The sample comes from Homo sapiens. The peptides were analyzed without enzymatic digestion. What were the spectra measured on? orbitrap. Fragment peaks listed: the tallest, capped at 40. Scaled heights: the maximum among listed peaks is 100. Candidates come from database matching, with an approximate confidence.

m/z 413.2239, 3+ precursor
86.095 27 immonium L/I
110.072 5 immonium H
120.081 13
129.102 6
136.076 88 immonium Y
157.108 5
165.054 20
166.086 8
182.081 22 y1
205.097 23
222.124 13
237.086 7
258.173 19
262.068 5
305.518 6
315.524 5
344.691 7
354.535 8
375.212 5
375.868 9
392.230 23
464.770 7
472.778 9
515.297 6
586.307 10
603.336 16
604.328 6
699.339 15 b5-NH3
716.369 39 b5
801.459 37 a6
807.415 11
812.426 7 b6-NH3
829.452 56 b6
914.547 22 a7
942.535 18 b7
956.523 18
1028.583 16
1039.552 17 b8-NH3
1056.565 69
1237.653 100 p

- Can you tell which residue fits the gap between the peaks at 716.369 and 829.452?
  gap=113.083; residue=leucine or isoleucine (L/I); residue mass=113.084

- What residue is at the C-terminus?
  Y, tyrosine.

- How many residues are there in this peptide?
  Peptide length = 9 residues.

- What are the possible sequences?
  RHREHLINY, very high